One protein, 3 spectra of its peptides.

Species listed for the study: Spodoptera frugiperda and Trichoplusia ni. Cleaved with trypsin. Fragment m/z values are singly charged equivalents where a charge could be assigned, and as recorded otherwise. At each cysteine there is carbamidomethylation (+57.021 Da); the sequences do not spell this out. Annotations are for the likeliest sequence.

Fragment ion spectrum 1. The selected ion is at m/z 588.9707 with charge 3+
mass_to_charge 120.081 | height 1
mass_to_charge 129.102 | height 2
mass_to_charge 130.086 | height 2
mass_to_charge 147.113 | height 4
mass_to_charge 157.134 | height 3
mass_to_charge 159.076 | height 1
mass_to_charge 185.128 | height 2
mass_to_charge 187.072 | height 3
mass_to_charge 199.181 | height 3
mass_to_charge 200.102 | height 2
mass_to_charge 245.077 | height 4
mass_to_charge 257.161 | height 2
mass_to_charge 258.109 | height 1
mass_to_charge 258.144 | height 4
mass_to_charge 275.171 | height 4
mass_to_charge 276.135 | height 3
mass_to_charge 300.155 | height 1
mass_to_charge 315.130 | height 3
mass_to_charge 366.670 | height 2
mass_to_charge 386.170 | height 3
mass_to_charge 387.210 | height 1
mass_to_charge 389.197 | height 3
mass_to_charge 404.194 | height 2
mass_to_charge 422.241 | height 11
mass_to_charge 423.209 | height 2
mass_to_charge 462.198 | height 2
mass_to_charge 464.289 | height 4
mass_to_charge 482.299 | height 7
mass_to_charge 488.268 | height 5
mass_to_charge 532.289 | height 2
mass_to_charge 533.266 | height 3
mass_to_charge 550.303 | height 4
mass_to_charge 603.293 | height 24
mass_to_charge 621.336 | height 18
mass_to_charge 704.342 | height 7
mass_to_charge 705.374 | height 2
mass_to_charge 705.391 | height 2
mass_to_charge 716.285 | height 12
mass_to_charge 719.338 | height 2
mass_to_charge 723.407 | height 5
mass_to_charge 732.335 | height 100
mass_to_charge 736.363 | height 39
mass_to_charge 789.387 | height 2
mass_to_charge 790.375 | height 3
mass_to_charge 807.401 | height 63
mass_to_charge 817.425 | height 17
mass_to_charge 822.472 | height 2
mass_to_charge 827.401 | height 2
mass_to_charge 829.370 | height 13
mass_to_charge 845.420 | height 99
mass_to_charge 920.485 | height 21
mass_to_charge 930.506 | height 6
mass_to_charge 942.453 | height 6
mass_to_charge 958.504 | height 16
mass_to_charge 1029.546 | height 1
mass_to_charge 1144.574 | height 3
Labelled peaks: 147.113 = y1; 275.171 = y2; 422.241 = y3; 550.303 = y4; 621.336 = y5; 736.363 = y6; 807.401 = y7; 920.485 = y8; 389.197 = b3; 488.268 = b4; 603.293 = b5; 732.335 = b6; 366.670 = b6++; 845.420 = b7; 423.209 = b7++; 958.504 = b8; 1029.546 = b9; 1144.574 = b10; 129.102 = y1-H2O; 130.086 = y1-NH3; 257.161 = y2-H2O; 258.144 = y2-NH3; 532.289 = y4-H2O; 719.338 = y6-NH3; 789.387 = y7-H2O; 790.375 = y7-NH3; 704.342 = a6; 817.425 = a7; 930.506 = a8; 157.134 = int. LA-CO; 159.076 = int. AD-CO; 185.128 = int. LA; 187.072 = int. AD; 200.102 = int. AQ; 245.077 = int. DE; 258.109 = int. ADA; 276.135 = int. QF; 300.155 = int. LAD; 315.130 = int. DAQ; 386.170 = int. ADAQ; 404.194 = int. QFQ; 462.198 = int. DAQF; 120.081 = immonium F
Sequences that fit: {"RTMVDELLADAQFQK": "99%"}

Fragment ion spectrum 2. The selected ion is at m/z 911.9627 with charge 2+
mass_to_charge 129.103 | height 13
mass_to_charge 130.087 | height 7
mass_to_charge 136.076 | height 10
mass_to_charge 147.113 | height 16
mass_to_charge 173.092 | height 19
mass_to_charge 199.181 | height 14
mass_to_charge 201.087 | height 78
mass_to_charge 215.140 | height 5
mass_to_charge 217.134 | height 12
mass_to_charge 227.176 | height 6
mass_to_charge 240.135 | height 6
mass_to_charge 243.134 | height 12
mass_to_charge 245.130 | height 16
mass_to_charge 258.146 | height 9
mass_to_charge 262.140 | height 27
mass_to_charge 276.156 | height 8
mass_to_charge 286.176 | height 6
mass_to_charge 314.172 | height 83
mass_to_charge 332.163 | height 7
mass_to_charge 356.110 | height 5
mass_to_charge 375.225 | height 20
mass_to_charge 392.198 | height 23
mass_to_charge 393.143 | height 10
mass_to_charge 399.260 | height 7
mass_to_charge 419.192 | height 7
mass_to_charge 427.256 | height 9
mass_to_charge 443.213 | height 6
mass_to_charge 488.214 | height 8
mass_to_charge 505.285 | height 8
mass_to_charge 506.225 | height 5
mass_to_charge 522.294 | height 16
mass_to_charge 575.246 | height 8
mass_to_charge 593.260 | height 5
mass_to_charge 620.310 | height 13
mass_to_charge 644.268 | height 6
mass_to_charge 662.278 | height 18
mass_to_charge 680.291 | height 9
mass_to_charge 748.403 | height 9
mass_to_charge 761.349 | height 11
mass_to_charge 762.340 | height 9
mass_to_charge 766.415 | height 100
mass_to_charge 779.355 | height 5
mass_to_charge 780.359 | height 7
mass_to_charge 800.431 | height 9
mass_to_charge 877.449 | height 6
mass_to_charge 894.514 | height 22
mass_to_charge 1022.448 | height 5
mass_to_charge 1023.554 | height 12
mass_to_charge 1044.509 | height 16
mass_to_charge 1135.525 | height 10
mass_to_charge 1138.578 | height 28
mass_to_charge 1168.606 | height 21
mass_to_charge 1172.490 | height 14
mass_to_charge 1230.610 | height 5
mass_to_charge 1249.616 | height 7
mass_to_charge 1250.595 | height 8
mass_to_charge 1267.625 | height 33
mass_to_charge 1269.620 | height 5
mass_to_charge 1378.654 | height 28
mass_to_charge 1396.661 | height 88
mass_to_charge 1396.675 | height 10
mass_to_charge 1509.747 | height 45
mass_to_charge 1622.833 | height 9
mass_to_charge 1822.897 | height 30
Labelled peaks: 147.113 = y1; 262.140 = y2; 375.225 = y3; 522.294 = y4; 766.415 = y6; 894.514 = y7; 1023.554 = y8; 1138.578 = y9; 1267.625 = y10; 1396.661 = y11; 1509.747 = y12; 1622.833 = y13; 201.087 = b2; 314.172 = b3; 427.256 = b4; 129.103 = y1-H2O; 130.087 = y1-NH3; 748.403 = y6-H2O; 1249.616 = y10-H2O; 1250.595 = y10-NH3; 1378.654 = y11-H2O; 173.092 = a2; 286.176 = a3; 399.260 = a4; 199.181 = int. LI-CO; 215.140 = int. EL-CO; 217.134 = int. PF-CO; 227.176 = int. LI; 240.135 = int. EK-H2O; 243.134 = int. EL; 245.130 = int. PF; 258.146 = int. EK; 392.198 = int. PFF; 505.285 = int. PFFI; 620.310 = int. PFFID
Sequences that fit: {"AELIEEDEKPFFIDK": "99%"}

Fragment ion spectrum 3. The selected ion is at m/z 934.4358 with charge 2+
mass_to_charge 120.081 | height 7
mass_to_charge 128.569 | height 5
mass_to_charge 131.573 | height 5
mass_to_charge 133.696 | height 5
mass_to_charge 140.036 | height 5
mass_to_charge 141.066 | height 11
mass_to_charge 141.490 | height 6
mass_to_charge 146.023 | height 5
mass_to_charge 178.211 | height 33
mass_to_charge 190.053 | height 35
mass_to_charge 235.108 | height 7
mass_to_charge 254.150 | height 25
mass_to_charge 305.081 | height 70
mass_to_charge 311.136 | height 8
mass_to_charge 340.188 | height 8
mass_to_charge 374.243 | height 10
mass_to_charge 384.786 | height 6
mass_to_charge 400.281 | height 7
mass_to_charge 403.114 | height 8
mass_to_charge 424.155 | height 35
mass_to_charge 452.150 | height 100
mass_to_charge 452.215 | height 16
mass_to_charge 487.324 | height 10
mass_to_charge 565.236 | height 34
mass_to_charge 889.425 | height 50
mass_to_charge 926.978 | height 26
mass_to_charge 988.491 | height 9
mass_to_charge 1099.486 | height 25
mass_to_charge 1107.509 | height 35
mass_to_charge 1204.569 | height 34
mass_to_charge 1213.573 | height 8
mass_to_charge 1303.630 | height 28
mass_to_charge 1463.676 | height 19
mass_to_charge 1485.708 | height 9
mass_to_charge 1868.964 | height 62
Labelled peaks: 374.243 = y3; 487.324 = y4; 889.425 = y8; 988.491 = y9; 1204.569 = y11; 1303.630 = y12; 190.053 = b1; 305.081 = b2; 452.150 = b3; 565.236 = b4; 424.155 = a3; 120.081 = immonium F
Sequences that fit: {"(ac)-M(ox)DFIVDTVGDDDLQVK": "99%"}

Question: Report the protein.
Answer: Deoxynucleotidyltransferase terminal-interacting protein 2 (LOC113494537, A0A7E5VK73, Trichoplusia ni).

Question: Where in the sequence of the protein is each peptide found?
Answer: MDFIVDTVGDDDLQVK (1-16), AELIEEDEKPFFIDK (17-31), RTMVDELLADAQFQK (229-243).

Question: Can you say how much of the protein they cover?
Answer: 16% of the sequence (46 out of 288 residues).